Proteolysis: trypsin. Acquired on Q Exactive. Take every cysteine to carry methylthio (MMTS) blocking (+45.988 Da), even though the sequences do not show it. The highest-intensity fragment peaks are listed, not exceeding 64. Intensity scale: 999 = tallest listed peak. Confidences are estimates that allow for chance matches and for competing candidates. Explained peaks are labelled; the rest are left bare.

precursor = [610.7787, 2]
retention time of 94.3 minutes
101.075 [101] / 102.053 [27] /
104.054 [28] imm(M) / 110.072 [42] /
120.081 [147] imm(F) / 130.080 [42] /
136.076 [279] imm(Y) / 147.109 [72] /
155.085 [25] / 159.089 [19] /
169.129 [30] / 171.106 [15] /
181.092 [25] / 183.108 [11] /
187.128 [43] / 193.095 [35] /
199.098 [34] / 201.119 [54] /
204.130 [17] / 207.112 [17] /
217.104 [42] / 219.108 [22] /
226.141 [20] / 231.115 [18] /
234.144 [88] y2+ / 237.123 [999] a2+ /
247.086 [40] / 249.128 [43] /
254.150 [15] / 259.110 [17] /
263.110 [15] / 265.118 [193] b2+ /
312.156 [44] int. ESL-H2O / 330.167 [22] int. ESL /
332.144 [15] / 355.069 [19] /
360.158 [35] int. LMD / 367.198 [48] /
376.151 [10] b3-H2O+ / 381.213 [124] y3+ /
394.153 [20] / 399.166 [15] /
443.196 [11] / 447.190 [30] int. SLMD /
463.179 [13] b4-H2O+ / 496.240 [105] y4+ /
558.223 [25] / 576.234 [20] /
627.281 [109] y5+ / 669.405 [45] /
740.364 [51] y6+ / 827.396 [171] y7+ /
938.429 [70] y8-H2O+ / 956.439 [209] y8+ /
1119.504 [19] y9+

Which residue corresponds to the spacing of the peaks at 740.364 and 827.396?
The distance between the peaks is 87.032, which fits the residue mass of serine (S), 87.032.

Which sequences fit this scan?
TYESLMDFSK, probability 99%

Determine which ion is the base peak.
m/z: 237.123 | Ion: a2+ | Description: the first 2 residues (TY), charge 1+, minus CO